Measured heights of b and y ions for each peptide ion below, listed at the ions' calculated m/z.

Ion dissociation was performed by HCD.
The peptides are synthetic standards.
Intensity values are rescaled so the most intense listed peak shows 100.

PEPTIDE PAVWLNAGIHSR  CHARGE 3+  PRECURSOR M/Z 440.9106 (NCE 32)
169.10 100 b_2
175.12 17 y_1
200.11 25 y_3 2+
256.65 4 y_4 2+
262.15 29 y_2
268.17 40 b_3
285.16 8 y_5 2+
320.68 9 y_6 2+
377.70 9 y_7 2+
399.21 61 y_3
434.24 9 y_8 2+
454.24 18 b_4
512.29 18 y_4
527.28 9 y_9 2+
567.33 12 b_5
569.32 68 y_5
576.82 2 y_10 2+
612.34 1 y_11 2+
640.35 50 y_6
681.37 6 b_6
754.40 93 y_7
809.43 1 b_8
867.48 51 y_8
1053.56 12 y_9

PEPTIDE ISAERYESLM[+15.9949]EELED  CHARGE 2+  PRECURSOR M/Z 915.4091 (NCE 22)
201.12 2 b_2
263.09 19 y_2
376.17 25 y_3
505.21 8 y_4
557.30 6 b_5
598.78 7 b_10 2+
634.26 12 y_5
663.31 15 b_11 2+
720.37 4 b_6
727.83 100 b_12 2+
781.29 14 y_6
784.37 67 b_13 2+
815.35 6 y_13 2+
848.89 73 b_14 2+
849.41 72 b_7
894.38 4 y_7
936.44 10 b_8
981.41 8 y_8
1049.53 33 b_9
1110.45 3 y_9
1196.56 22 b_10
1325.60 12 b_11
1454.65 24 b_12
1567.73 11 b_13

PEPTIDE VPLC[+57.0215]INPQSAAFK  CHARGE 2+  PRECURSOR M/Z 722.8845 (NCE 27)
147.11 8 y_1
197.13 18 b_2
294.18 10 y_2
310.21 8 b_3
365.22 5 y_3
436.26 3 y_4
470.24 13 b_4
523.29 5 y_5
568.28 5 y_10 2+
583.33 8 b_5
624.82 5 y_11 2+
673.35 100 y_12 2+
697.37 10 b_6
748.40 28 y_7
862.44 23 y_8
975.53 15 y_9
1135.56 21 y_10
1151.59 3 b_11
1248.64 13 y_11

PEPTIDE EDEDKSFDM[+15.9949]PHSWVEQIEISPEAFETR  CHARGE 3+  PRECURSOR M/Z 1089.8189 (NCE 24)
849.41 86 y_7
860.35 14 b_14 2+
924.87 29 b_15 2+
936.44 100 y_8
966.37 29 b_8
988.90 29 b_16 2+
1045.44 43 b_17 2+
1049.53 57 y_9
1109.97 43 b_18 2+
1166.51 43 b_19 2+
1178.57 86 y_10
1210.02 29 b_20 2+
1291.65 29 y_11
1419.71 14 y_12
1548.75 14 y_13

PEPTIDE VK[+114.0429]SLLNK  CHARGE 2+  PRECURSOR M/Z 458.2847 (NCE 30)
147.11 52 y_1
244.17 5 y_4 2+
261.16 46 y_2
342.21 13 b_2
374.24 19 y_3
408.75 21 y_6 2+
429.25 28 b_3
487.32 11 y_4
542.33 12 b_4
574.36 100 y_5
655.41 15 b_5
769.46 8 b_6
816.49 36 y_6